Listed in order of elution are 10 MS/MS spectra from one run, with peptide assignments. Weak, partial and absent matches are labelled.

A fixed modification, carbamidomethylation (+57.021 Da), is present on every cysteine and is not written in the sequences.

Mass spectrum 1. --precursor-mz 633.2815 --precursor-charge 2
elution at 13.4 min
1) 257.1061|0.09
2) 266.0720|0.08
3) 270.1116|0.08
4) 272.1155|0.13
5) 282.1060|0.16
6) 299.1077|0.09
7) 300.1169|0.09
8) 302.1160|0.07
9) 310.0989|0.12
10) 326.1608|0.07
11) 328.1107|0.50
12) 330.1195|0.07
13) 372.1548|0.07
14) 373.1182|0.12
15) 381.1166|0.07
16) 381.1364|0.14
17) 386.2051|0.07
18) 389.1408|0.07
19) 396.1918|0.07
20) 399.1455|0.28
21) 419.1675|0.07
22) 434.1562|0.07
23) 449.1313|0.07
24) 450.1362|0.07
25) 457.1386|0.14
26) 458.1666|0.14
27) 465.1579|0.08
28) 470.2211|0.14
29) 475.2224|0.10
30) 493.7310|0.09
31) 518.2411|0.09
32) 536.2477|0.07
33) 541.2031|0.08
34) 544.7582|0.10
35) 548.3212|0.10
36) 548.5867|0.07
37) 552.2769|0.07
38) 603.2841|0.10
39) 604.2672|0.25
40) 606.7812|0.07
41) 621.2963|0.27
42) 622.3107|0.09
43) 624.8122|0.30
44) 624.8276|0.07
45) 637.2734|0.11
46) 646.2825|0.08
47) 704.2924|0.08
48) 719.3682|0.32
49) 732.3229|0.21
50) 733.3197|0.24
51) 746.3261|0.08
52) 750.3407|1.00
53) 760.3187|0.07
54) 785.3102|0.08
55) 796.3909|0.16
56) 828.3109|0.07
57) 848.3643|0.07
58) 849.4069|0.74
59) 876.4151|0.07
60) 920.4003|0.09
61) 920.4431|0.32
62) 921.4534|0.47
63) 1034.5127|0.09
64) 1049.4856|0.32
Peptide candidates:
- ESEAVEW[Dioxidation]QQK (good)
Calculated mass: 1264.5572 Da
Matched intensity: 42%
Taxon: Mus musculus
What each peak is: b3-H2O = 328.1107 | y3-NH3 = 386.2051 | b4-H2O = 399.1455 | y4-H2O = 603.2841 | y4-NH3 = 604.2672 | y4 = 621.2963 | y5-H2O = 732.3229 | y5 = 750.3407 | y6 = 849.4069 | y7 = 920.4431 | y8 = 1049.4856

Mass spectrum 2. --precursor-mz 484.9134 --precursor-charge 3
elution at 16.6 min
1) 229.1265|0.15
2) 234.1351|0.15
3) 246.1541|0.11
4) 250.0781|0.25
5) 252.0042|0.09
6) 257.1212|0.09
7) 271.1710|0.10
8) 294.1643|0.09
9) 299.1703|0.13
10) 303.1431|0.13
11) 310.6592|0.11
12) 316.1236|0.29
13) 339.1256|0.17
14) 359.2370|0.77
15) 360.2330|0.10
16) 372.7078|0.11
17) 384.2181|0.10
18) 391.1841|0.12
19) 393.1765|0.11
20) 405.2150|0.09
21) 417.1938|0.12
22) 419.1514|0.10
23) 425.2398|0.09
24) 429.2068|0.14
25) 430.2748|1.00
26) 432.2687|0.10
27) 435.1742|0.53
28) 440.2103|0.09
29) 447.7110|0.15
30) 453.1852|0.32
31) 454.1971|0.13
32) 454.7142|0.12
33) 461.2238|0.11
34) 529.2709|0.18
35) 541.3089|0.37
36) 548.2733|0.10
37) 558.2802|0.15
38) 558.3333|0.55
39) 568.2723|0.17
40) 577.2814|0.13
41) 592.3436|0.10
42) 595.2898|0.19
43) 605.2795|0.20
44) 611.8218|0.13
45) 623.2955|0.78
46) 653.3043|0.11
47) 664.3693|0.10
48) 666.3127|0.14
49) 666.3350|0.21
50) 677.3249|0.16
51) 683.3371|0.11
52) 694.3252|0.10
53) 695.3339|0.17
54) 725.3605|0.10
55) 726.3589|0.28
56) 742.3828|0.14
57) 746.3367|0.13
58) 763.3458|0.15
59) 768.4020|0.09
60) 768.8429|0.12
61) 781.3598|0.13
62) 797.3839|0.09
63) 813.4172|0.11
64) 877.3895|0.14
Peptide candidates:
- HPW[Dioxidation]LGASNQALAR (good)
Calculated mass: 1451.7270 Da
Matched intensity: 52%
Taxon: Mus musculus
What each peak is: y2-NH3 = 229.1265 | y2 = 246.1541 | b5-H2O²⁺ = 303.1431 | y3 = 359.2370 | b7²⁺ = 391.1841 | y4 = 430.2748 | b3-H2O = 435.1742 | b3 = 453.1852 | y5-NH3 = 541.3089 | y5 = 558.3333 | b11-H2O²⁺ = 595.2898 | b5-H2O = 605.2795 | b5 = 623.2955 | a6 = 666.3350 | b6 = 694.3252 | y7-NH3 = 742.3828 | b7-H2O = 763.3458 | b7 = 781.3598 | y8-NH3 = 813.4172 | b8-H2O = 877.3895

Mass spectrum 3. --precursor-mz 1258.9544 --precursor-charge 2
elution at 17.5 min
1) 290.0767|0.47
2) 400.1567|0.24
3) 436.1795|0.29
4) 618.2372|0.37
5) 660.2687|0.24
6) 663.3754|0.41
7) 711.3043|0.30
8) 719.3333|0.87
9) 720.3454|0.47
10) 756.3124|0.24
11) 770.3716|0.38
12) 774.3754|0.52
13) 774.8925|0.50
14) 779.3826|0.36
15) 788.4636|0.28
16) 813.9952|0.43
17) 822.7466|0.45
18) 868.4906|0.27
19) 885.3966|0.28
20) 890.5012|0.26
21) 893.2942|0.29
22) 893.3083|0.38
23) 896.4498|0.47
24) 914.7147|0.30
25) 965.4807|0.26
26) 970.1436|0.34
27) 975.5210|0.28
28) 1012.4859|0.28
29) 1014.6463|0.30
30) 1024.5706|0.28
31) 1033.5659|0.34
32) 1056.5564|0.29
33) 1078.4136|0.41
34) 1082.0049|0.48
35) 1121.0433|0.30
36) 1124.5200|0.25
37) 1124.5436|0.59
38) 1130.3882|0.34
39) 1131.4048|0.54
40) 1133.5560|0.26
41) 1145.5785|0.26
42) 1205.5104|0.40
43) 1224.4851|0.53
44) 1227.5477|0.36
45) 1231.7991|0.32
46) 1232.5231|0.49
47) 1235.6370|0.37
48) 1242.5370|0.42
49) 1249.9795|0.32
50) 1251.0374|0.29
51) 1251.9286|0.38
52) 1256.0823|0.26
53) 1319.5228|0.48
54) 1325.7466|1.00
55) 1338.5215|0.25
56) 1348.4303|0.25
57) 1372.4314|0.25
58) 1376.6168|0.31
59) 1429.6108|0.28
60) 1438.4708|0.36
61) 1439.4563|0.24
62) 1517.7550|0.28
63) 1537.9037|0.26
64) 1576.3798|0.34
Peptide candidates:
- WACDGDADCQDGSDEDPVSCEK isolated at M+1 (tentative)
What each peak is: y3 = 436.1795 | y12-H2O²⁺ = 660.2687 | y6 = 719.3333 | y12-H2O = 1319.5228 | b13 = 1438.4708

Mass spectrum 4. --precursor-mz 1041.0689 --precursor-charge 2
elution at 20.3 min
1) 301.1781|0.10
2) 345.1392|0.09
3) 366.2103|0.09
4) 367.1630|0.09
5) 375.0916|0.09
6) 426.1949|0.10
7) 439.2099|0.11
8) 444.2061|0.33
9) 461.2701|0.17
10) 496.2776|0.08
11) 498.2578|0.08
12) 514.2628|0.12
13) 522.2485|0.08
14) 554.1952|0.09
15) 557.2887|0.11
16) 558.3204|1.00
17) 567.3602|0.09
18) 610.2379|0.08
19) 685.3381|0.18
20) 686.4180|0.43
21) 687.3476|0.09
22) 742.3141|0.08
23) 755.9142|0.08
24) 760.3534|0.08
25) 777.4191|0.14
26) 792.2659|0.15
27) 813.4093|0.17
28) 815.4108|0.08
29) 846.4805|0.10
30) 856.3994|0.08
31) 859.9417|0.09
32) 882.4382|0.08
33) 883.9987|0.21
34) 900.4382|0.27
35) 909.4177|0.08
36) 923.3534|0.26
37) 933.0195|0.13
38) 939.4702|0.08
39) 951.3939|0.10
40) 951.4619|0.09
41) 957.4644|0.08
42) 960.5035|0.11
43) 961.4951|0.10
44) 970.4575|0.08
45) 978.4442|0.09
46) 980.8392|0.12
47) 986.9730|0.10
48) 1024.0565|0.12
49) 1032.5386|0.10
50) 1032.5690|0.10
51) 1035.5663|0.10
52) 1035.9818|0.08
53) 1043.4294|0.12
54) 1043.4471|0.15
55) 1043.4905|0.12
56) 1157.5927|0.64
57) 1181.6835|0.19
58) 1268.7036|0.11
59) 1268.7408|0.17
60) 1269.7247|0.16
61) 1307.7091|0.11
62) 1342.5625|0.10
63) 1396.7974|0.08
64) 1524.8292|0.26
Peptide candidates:
- SEVQLQQSGPELVKPGASVK (firm)
Calculated mass: 2080.1164 Da
Matched intensity: 40%
Specificity: one end was not made by the enzyme
What each peak is: b4-H2O = 426.1949 | b4 = 444.2061 | y5 = 461.2701 | b5 = 557.2887 | y6 = 558.3204 | b6 = 685.3381 | y7 = 686.4180 | b7 = 813.4093 | b8-H2O = 882.4382 | b8 = 900.4382 | y18²⁺ = 933.0195 | b9 = 957.4644 | p-NH3²⁺ = 1032.5386 | y12 = 1181.6835 | y13 = 1268.7036 | y15 = 1524.8292

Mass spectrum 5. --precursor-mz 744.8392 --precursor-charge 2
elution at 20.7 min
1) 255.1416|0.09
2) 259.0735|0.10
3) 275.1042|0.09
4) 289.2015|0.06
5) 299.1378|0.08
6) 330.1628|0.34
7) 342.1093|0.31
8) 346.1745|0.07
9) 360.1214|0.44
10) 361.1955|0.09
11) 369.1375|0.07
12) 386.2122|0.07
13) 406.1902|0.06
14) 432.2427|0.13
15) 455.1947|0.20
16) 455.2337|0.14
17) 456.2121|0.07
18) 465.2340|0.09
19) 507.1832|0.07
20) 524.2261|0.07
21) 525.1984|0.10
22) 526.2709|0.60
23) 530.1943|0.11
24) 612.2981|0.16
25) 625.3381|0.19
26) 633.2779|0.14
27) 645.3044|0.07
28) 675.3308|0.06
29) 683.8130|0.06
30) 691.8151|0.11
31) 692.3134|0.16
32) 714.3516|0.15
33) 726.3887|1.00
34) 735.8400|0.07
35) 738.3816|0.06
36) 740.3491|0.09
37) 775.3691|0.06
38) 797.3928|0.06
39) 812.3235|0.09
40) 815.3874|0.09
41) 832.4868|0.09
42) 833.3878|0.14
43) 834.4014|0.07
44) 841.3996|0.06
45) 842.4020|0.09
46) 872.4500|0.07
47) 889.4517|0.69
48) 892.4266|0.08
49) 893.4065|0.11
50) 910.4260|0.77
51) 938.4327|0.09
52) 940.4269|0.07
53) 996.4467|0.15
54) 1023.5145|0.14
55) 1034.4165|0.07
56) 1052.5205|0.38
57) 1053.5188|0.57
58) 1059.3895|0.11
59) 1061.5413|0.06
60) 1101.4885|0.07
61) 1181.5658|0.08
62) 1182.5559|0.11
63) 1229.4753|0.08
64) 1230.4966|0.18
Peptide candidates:
- SLEYYTVACNP[Oxidation]R (speculative)
What each peak is: b3 = 330.1628 | y5 = 633.2779 | y11-H2O²⁺ = 692.3134 | p-H2O²⁺ = 735.8400 | y7-H2O = 815.3874 | y7 = 833.3878 | y8 = 996.4467

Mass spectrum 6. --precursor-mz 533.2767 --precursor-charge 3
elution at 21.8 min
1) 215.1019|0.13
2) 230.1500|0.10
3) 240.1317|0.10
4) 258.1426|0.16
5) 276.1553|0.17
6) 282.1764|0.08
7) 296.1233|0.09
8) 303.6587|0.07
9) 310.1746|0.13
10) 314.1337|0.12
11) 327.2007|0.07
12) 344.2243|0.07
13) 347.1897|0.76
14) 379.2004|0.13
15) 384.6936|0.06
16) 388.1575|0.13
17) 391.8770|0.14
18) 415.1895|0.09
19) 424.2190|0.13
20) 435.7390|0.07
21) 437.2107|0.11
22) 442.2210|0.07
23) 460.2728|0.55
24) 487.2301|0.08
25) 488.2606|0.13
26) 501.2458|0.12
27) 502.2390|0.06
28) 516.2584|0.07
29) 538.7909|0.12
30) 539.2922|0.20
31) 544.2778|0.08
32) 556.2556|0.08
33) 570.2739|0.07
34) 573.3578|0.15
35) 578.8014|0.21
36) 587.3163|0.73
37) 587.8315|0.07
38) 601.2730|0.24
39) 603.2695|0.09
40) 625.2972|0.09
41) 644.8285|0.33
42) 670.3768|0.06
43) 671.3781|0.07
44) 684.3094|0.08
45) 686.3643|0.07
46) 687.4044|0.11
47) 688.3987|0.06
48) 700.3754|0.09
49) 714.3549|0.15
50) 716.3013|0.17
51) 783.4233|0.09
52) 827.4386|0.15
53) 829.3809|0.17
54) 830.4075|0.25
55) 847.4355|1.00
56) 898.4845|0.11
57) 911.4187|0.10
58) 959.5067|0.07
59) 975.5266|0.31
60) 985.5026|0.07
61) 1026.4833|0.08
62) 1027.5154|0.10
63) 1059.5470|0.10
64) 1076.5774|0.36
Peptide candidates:
- [Glu->pyro-Glu]-EVVDPTKCNLLAEK (fair)
What each peak is: internal VD = 215.1019 | internal TK = 230.1500 | y2-H2O = 258.1426 | y2 = 276.1553 | a3 = 282.1764 | internal DPT-H2O = 296.1233 | b3 = 310.1746 | internal DPT = 314.1337 | internal PTK = 327.2007 | y3 = 347.1897 | y7²⁺ = 424.2190 | y4 = 460.2728 | internal PTKC = 487.2301 | y8²⁺ = 488.2606 | internal CNLL = 501.2458 | internal KCNL = 516.2584 | y9²⁺ = 538.7909 | y5 = 573.3578 | y10-NH3²⁺ = 578.8014 | y10²⁺ = 587.3163 | internal PTKCN = 601.2730 | y11²⁺ = 644.8285 | y6-NH3 = 670.3768 | y6 = 687.4044 | internal PTKCNL = 714.3549 | y7-NH3 = 830.4075 | y7 = 847.4355 | b8 = 911.4187 | y8 = 975.5266 | y9-NH3 = 1059.5470 | y9 = 1076.5774

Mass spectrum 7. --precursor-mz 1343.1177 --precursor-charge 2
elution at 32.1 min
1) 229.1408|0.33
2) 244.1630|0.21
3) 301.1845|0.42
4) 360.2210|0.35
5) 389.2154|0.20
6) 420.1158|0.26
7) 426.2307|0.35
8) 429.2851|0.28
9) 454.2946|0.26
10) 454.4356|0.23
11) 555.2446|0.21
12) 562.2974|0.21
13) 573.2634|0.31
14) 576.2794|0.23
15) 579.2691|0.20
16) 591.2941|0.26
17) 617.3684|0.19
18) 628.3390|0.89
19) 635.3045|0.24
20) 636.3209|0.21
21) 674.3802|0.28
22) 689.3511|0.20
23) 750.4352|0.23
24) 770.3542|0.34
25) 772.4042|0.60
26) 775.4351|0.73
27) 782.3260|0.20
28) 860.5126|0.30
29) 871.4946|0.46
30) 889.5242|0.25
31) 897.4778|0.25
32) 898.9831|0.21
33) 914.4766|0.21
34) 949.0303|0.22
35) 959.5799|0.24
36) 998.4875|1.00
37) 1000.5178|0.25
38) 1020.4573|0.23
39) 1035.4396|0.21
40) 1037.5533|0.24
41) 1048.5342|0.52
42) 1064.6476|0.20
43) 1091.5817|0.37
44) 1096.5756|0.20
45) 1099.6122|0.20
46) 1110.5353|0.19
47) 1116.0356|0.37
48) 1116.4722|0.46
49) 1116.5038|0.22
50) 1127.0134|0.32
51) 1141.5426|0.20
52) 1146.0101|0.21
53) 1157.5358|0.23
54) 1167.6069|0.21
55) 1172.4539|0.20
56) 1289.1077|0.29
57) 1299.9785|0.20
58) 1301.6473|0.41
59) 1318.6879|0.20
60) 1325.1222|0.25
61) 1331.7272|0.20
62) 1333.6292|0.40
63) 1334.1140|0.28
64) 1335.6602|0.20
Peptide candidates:
- INLIYGTISDGCTEQSCPVMSGGPK isolated at M+1 (tentative)
- INLIYGTISDGCTEQ[Deamidated]SCPVMSGGPK (speculative)
The 1 Da shift has two readings: isotope or deamidation.
What each peak is under the best match: y2 = 244.1630 | y3 = 301.1845 | internal SDGC = 420.1158 | b4 = 454.2946 | y6 = 576.2794 | b5 = 617.3684 | b6 = 674.3802 | y8 = 772.4042 | b7 = 775.4351 | b8-NH3 = 871.4946 | p-H2O²⁺ = 1333.6292 | p-NH3²⁺ = 1334.1140

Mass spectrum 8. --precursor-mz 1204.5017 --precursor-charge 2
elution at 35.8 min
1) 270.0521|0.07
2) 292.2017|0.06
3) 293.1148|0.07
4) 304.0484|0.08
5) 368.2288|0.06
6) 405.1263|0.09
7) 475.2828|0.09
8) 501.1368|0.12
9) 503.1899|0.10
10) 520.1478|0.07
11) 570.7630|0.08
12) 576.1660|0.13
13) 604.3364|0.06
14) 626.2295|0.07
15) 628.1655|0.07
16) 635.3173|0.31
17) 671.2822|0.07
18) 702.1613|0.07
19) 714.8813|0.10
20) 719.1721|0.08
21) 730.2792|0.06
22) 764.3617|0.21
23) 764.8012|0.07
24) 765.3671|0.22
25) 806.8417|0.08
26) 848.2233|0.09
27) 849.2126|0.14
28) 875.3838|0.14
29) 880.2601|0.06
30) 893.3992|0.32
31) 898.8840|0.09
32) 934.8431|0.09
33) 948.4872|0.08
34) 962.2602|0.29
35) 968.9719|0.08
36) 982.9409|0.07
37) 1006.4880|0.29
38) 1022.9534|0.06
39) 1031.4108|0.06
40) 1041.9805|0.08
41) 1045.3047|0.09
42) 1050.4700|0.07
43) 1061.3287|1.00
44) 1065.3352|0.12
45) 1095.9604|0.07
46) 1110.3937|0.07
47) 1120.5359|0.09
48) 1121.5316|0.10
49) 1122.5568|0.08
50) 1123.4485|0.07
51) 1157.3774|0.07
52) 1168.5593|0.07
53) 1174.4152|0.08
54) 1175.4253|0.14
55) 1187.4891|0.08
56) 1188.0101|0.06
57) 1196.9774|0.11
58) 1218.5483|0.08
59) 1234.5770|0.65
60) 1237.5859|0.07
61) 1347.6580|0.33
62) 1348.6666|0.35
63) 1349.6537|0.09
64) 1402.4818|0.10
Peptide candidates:
- CGNEDCEN[Ammonia-loss]VLNNLEECSQIK (tentative)
- CGN[Ammonia-loss]EDCENVLNNLEECSQIK (speculative)
Same sequence; the site is what is uncertain.
What each peak is under the best match: y4 = 475.2828 | b5 = 576.1660 | y5 = 635.3173 | b6-NH3 = 719.1721 | y6 = 764.3617 | b7-NH3 = 848.2233 | y7-H2O = 875.3838 | y7 = 893.3992 | b8 = 962.2602 | y8 = 1006.4880 | b9 = 1061.3287 | y18²⁺ = 1095.9604 | y9 = 1120.5359 | y9 isotope = 1121.5316 | b10-NH3 = 1157.3774 | b10 = 1174.4152 | y10 = 1234.5770 | y11 = 1347.6580 | y11 isotope = 1348.6666 | b12 = 1402.4818

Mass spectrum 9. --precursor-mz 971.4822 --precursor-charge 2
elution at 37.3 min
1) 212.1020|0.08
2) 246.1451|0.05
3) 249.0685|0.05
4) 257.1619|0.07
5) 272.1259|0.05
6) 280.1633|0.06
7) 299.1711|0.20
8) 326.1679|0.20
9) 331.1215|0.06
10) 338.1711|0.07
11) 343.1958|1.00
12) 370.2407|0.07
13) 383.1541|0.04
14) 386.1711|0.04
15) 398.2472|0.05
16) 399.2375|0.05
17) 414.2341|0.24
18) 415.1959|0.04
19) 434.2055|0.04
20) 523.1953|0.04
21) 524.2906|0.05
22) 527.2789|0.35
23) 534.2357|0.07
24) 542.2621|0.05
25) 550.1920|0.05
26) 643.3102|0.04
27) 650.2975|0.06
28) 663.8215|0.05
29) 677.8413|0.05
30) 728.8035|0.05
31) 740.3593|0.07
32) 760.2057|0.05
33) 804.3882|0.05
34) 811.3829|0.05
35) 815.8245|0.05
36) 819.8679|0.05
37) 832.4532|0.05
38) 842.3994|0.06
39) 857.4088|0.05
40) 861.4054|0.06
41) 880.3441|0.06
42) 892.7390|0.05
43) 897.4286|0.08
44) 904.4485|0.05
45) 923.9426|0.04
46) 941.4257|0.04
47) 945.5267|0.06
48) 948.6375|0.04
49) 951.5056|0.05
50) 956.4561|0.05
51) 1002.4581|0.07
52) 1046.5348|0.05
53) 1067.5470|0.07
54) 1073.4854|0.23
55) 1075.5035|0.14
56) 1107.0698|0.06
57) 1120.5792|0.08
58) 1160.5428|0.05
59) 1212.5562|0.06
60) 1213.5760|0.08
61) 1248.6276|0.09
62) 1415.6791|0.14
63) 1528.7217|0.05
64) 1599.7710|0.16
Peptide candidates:
- ALNVEPDGTGLTCSLAPNI (good)
Calculated mass: 1940.9513 Da
Matched intensity: 49%
Taxon: Mus musculus
Specificity: one end was not made by the enzyme
What each peak is: internal PN = 212.1020 | y2 = 246.1451 | b3 = 299.1711 | y3-NH3 = 326.1679 | internal DGTG = 331.1215 | y3 = 343.1958 | b4 = 398.2472 | y4 = 414.2341 | b5 = 527.2789 | y8-H2O = 857.4088 | b9 = 897.4286 | b11 = 1067.5470 | y14 = 1415.6791 | b15 = 1528.7217 | b16 = 1599.7710

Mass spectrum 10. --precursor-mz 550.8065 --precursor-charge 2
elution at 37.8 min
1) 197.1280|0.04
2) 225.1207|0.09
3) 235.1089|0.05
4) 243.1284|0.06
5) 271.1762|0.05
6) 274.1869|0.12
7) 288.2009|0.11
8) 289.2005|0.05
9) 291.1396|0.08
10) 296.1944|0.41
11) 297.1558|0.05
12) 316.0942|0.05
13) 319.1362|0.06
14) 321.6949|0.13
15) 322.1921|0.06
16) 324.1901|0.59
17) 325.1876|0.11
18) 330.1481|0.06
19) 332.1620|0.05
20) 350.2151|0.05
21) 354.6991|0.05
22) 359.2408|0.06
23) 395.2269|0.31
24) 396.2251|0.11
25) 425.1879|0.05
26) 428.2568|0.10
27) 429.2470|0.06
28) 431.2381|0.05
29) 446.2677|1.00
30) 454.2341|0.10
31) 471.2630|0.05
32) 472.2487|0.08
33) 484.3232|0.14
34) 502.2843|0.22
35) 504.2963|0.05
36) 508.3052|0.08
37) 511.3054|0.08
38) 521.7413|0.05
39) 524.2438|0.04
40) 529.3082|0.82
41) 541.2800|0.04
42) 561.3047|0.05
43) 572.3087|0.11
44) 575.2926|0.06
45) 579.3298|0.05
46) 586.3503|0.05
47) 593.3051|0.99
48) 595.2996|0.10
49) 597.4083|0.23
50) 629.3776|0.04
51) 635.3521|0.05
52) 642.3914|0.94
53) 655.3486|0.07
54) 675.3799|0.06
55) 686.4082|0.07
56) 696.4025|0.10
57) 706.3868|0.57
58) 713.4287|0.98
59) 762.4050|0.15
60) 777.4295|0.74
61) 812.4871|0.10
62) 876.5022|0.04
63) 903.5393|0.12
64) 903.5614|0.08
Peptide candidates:
- [Glu->pyro-Glu]-ELVALM[Oxidation]SAIR (fair)
What each peak is: a2 = 197.1280 | b2 = 225.1207 | y2-NH3 = 271.1762 | y2 = 288.2009 | a3 = 296.1944 | y5²⁺ = 297.1558 | b3 = 324.1901 | internal ALM[Oxidation] = 332.1620 | y3 = 359.2408 | b4 = 395.2269 | y4-H2O = 428.2568 | y4-NH3 = 429.2470 | y4 = 446.2677 | b5 = 508.3052 | y5-CH4SO = 529.3082 | y5-H2O = 575.2926 | y5 = 593.3051 | y6-CH4SO = 642.3914 | b6 = 655.3486 | y6 = 706.3868 | y7-CH4SO = 713.4287 | y7 = 777.4295 | y8 = 876.5022

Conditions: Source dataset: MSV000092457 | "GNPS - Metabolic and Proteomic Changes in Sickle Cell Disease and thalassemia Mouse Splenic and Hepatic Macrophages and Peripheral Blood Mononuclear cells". Source organism: Mus musculus. Sample conditions: material: spleen macrophages; health: beta-thalassemia; genotype: Hbbth3/+ (heterozygous beta1/beta2 globin deletion). Digestion of the proteins employed trypsin. Measurements were performed with timsTOF Pro 2 as the instrument.